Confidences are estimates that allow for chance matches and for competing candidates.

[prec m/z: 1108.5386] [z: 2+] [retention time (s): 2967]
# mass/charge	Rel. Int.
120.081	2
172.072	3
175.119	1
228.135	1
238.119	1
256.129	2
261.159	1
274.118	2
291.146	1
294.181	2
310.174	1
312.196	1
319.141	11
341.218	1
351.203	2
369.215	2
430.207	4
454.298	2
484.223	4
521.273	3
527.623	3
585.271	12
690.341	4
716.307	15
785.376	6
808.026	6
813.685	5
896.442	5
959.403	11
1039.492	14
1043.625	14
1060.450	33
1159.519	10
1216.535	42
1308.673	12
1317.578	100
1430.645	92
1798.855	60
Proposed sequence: GNFVGPTIITGVTNEMTC(+71.04)YK, 90%
PTMs: propionamide on C18
Formula: C97H154N24O31S2
Precursor error: -1.2 ppm
Intensity explained: 81%
Backbone bonds with an ion: 13 of 19
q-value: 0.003
Protein match: methylmalonate-semialdehyde dehydrogenase (CoA acylating) (PPAR00522_LOCUS416, A0A7S0UIT6)
Order not shown by the fragments: G1-N2, G5-I8, N14-E15, Y19-K20
Ion assignments:
imm. F 120.081
b2 172.072
internal GPT-H2O 238.119
internal GPT 256.129
a3 291.146
y2 310.174
b3 319.141
internal GPTI 369.215
y3 484.223
y4 585.271
y5 716.307
y7 959.403
y8 1060.450
y9 1159.519
y10 1216.535
y11 1317.578
y12 1430.645
y16 1798.855

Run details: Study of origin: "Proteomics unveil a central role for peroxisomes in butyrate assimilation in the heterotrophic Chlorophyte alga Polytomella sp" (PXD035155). The biological source of the sample is Polytomella sp. SAG 198.80. Experimental condition: strain: SAG 198.80; material: cells; medium: HBP medium with butyrate (1 gC/L); time: exponential growth phase. The protein sample was treated with trypsin for digestion. For these measurements the instrument was Q Exactive HF.